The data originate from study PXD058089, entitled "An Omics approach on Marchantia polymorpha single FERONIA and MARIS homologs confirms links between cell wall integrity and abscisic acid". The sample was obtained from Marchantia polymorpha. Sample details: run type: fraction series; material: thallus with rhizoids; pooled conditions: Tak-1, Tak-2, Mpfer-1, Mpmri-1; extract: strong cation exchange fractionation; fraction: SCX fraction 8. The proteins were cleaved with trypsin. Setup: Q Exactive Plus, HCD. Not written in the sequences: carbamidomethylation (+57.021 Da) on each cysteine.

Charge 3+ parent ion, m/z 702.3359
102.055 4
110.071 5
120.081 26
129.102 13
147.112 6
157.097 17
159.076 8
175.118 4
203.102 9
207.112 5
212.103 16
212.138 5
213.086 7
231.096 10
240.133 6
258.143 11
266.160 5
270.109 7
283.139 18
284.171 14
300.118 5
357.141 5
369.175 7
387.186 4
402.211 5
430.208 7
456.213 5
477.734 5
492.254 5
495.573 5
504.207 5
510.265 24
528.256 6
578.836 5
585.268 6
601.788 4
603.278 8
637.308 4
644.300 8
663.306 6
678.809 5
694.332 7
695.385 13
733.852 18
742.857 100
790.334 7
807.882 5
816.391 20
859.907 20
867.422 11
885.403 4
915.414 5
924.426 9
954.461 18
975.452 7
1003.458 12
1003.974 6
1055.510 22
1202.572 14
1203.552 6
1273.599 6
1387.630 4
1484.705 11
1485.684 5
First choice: VGTESFPNAFTSGDGKPEHK
Certainty: 99%
Calculated monoisotopic mass: 2103.9861 Da; Precursor error: -0.1 ppm; Matched intensity: 83%; Bond coverage: 17 of 19; Precursor neutral mass: 2103.986 Da
Assignments: 147.112 is y1 | 284.171 is y2 | 207.112 is y3^2+ | 510.265 is y4 | 695.385 is y6 | 867.422 is y8 | 954.461 is y9 | 477.734 is y9^2+ | 1055.510 is y10 | 528.256 is y10^2+ | 1202.572 is y11 | 601.788 is y11^2+ | 1273.599 is y12 | 637.308 is y12^2+ | 694.332 is y13^2+ | 1484.705 is y14 | 742.857 is y14^2+ | 816.391 is y15^2+ | 859.907 is y16^2+ | 924.426 is y17^2+ | 1003.458 is y19^2+ | 157.097 is b2 | 258.143 is b3 | 387.186 is b4 | 266.160 is y2-H2O | 492.254 is y4-H2O | 733.852 is y14-H2O^2+ | 807.882 is y15-NH3^2+ | 915.414 is y17-H2O^2+ | 240.133 is b3-H2O | 369.175 is b4-H2O | 603.278 is b6-H2O | 885.403 is b9-H2O | 129.102 is a2 | 159.076 is internal-GT | 203.102 is internal-TE-CO | 212.103 is internal-PN | 213.086 is internal-TE-H2O | 231.096 is internal-TE | 283.139 is internal-PNA | 430.208 is internal-FPNA | 102.055 is imm(E) | 110.071 is imm(H) | 120.081 is imm(F)